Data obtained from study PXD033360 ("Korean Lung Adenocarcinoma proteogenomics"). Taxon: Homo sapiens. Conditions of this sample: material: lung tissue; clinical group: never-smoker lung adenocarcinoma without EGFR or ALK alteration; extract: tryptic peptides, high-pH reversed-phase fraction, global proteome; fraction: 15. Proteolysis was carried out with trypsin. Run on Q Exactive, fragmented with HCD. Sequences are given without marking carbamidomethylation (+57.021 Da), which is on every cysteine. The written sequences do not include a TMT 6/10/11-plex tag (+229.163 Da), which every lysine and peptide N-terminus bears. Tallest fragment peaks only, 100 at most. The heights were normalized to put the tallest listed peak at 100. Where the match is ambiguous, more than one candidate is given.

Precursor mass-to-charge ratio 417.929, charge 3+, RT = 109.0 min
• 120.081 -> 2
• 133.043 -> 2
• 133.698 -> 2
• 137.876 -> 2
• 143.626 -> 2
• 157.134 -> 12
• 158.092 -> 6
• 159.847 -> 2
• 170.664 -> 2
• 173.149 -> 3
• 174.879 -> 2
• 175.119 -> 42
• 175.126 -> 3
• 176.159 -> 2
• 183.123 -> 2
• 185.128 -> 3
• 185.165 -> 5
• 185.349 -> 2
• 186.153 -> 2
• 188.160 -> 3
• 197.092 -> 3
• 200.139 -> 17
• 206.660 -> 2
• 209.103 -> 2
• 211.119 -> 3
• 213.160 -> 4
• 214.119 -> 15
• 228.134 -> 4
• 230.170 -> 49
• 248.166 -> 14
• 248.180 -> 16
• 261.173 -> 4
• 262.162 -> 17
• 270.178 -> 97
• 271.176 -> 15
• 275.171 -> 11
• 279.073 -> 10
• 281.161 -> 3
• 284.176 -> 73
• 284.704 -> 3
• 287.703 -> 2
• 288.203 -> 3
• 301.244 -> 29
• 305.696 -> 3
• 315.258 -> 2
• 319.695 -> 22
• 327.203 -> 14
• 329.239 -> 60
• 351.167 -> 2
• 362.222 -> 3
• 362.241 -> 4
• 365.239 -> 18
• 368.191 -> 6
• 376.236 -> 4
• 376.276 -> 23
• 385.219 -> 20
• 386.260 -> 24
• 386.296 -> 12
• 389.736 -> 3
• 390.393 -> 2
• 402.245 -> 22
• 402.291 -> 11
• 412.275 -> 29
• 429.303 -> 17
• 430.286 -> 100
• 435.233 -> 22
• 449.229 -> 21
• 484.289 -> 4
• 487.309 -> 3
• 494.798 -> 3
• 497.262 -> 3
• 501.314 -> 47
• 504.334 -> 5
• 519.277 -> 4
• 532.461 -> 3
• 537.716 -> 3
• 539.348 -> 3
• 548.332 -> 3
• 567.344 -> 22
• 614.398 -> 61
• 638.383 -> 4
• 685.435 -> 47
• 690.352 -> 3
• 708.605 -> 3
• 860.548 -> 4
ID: VTHALVNIR (prob. 0.99)
Formula: C53[13C]4H99N16[15N]O14
Calculated mass: 1250.7662 Da
Explained intensity: 65%
Cleavages seen: 8 of 8
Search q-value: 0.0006
Protein match: Armadillo-like helical domain-containing protein 3 (ARMH3, Q5T2E6)
Position in protein: 586-594
Taxon: Homo sapiens
Fragment assignments:
mz,ion
430.286,b2
284.176,b3 2+
614.398,y5
329.239,b1
230.170,intact tag
685.435,y6
501.314,y4
175.119,y1
301.244,a1
412.275,b2-H2O
319.695,b4 2+
567.344,b3
402.245,y3
385.219,y3-NH3
200.139,int. NI-CO
271.176,y2-NH3
214.119,int. VN
327.203,int. LVN
157.134,int. AL-CO
275.171,b3-H2O 2+
402.291,a2
158.092,y1-NH3
185.165,int. LV-CO
484.289,y4-NH3
228.134,int. NI
638.383,b4
376.236,b5 2+
213.160,int. LV
185.128,int. AL
288.203,y2
539.348,a3
209.103,int. HA